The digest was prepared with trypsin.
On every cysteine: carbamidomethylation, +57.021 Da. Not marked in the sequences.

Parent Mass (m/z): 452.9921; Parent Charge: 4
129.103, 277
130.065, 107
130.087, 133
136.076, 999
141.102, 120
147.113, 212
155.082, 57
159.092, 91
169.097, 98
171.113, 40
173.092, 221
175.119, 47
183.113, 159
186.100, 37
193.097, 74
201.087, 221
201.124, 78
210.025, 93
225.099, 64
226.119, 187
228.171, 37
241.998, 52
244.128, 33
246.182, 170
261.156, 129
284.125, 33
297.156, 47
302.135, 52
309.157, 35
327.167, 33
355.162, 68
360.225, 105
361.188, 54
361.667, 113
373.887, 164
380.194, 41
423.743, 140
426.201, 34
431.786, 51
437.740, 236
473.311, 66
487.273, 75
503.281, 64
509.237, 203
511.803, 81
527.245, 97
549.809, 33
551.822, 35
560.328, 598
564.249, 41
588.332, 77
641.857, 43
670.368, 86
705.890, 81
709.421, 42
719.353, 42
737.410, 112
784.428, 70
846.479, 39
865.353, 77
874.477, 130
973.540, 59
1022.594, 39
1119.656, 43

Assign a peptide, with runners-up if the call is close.
AETPAGYPCIRPIHVK 0.99

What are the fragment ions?
147.113 y1 +K, 246.182 y2 +V, 431.786 y7++, 1022.594 y8 +C, 511.803 y8++, 1119.656 y9 +P, 560.328 y9++, 373.887 y9+++, 641.857 y10++ +Y, 670.368 y11++ +G, 705.890 y12++ +A, 503.281 y13+++ +P, 201.087 b2 +AE, 302.135 b3 +T, 527.245 b6 +PAG, 129.103 y1-H2O, 130.087 y1-NH3, 228.171 y2-H2O, 284.125 b3-H2O, 509.237 b6-H2O, 173.092 a2, 141.102 int(PA-CO), 169.097 int(PA), 226.119 int(PAG), 327.167 int(TPAG), 737.410 int(PCIRPI), 136.076 Imm-Y

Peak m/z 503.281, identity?
m/z 503.281: y13+++, the last 13 residues (PAGYPCIRPIHVK), charge 3+.

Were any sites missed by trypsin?
No missed sites.

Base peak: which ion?
m/z: 136.076 | Ion: Imm-Y | Description: the immonium ion of tyrosine

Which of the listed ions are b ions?
b2, b3 and b6.